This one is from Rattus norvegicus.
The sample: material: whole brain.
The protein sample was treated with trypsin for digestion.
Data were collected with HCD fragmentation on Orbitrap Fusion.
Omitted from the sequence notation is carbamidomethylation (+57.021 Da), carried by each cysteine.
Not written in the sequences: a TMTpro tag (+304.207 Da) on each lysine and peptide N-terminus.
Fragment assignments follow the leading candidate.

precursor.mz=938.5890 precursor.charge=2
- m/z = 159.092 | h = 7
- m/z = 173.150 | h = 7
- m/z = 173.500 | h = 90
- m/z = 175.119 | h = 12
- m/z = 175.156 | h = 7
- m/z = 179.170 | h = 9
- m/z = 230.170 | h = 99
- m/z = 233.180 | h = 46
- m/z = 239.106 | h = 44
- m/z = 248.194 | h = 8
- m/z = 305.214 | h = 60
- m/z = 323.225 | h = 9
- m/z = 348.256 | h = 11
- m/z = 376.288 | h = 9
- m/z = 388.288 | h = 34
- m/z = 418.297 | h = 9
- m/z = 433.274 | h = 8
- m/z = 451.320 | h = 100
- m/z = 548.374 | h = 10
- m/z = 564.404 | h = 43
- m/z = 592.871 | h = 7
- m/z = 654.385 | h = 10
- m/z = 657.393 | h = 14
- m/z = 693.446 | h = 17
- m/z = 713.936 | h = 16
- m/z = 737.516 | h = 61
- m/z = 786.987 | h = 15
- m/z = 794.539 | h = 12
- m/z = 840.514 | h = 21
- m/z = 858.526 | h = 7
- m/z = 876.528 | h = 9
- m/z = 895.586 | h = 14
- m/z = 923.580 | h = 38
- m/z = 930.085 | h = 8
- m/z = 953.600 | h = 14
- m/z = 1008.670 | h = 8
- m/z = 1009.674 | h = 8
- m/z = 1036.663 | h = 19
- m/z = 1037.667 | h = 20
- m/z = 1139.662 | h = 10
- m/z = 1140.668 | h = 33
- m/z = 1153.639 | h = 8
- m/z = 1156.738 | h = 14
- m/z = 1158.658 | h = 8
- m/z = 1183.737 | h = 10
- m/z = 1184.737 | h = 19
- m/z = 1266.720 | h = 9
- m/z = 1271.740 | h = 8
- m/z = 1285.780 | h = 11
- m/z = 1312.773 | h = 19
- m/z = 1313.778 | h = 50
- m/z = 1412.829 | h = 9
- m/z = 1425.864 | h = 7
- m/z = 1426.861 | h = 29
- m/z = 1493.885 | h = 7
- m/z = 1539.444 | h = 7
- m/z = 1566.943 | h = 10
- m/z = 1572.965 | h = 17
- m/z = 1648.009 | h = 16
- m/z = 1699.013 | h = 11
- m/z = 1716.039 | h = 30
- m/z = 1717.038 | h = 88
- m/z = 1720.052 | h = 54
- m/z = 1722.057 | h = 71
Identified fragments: 451.320: y1; 564.404: y2; 693.446: y3; 840.514: y4; 953.600: y5; 1139.662: y7; 737.516: b1; 794.539: b2; 923.580: b3; 1036.663: b4; 1183.737: b5; 1312.773: b6; 1425.864: b7; 895.586: a3; 1008.670: a4; 305.214: cleaved tag; 1009.674: a4 isotope; 1037.667: b4 isotope
Best hit: KGEIFELK [99%]
Chemical formula: C69[13C]21H149N13[15N]6O22
Mass error: -0.9 ppm
Intensity explained: 32%
Backbone bonds with an ion: 7 of 7
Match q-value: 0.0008
Precursor neutral mass: 1875.163 Da